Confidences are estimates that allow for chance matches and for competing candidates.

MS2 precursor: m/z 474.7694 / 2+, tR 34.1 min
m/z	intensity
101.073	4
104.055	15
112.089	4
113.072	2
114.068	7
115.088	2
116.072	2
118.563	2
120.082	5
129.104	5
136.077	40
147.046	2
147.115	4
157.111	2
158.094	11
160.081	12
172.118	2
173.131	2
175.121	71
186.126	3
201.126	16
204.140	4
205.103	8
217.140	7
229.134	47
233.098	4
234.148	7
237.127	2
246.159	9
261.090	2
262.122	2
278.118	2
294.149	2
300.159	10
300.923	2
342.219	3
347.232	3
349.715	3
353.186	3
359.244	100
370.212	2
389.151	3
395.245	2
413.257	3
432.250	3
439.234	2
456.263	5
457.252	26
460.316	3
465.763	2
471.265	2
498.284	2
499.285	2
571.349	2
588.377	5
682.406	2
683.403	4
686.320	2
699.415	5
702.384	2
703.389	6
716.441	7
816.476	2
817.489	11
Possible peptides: {"MTQQLLSK": 0.90}
Elemental formula: C40H73N11O13S
Theoretical neutral mass: 947.5110 Da
Mass error: +13.9 ppm
Intensity explained: 16%
Marked peaks: 101.073 is imm(Q) | 104.055 is imm(M) | 129.104 is y1-H2O | 147.115 is y1 | 205.103 is a2 | 233.098 is b2 | 234.148 is y2 | 347.232 is y3 | 349.715 is y6-H2O 2+ | 460.316 is y4 | 465.763 is precursor-H2O 2+ | 571.349 is y5-NH3 | 588.377 is y5 | 699.415 is y6-NH3 | 716.441 is y6 | 817.489 is y7

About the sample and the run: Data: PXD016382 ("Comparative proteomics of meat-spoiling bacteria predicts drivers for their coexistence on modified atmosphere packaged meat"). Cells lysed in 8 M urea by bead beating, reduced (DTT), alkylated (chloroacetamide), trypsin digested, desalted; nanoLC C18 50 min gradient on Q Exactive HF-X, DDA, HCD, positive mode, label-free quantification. Conditions of this sample: material: bacterial cells; medium: meat simulation medium; time: exponential growth phase. Digestion of the proteins employed trypsin. Acquisition: HCD on Q Exactive HF-X.